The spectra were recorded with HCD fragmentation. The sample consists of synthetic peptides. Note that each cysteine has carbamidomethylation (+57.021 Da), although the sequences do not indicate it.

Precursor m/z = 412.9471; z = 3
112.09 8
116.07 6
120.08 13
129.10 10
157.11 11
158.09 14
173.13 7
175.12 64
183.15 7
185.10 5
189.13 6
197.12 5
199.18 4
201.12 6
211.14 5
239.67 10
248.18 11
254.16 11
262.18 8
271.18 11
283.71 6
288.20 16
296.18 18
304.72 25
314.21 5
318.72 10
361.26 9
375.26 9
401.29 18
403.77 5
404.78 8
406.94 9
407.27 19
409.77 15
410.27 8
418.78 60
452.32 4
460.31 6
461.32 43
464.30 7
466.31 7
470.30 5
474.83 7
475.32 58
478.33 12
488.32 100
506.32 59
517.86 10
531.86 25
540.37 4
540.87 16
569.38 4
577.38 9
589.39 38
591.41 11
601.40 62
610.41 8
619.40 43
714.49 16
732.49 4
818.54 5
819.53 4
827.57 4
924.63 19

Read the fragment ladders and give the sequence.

The precursor's neutral mass is 1235.819 Da, given m/z 412.9471 and charge 3+.

y ions read from the C-terminal end; the starting point is water plus a proton (19.018):
y1 175.12: +156.10 = R
y2 288.20: +113.08 = L/I
y3 401.29: +113.09 = L/I
y4 488.32: +87.03 = S
y5 601.40: +113.08 = L/I
y6 714.49: +113.09 = L/I
y7 827.57: +113.08 = L/I
y8 924.63: +97.06 = P
Whole peptide (MH+) minus the last y ion: 312.20 = a mass that would fit R + R

That gives [gap 312.20]PLLLSLLR; these steps do not settle the rest. Each L may be isoleucine.

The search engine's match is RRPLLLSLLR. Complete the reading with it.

312.20 Da is RR, whose residues add up to 312.202.
Peptide mass: 1235.819 Da (calculated).

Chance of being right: 99%
Identified fragments: {"immonium R-17": 112.09, "b2^2+": 157.11, "y1-17": 158.09, "LS-28 internal": 173.13, "y1": 175.12, "PL-28 internal": 183.15, "b3-17^2+": 197.12, "LS internal": 201.12, "PL internal": 211.14, "RP internal": 254.16, "b4^2+": 262.18, "y2-17": 271.18, "y2": 288.20, "b2-17": 296.18, "LLS internal": 314.21, "b5^2+": 318.72, "b6^2+": 375.26, "y3": 401.29, "p-18^3+": 406.94, "p-17^3+": 407.27, "b7-18^2+": 409.77, "b7^2+": 418.78, "b8-18^2+": 466.31, "b8^2+": 475.32, "y4": 488.32, "b4-17": 506.32, "b9^2+": 531.86, "y9^2+": 540.87, "y5": 601.40, "b5-17": 619.40, "y6": 714.49, "b6-17": 732.49, "b7-18": 818.54, "b7-17": 819.53, "y7": 827.57, "y8": 924.63}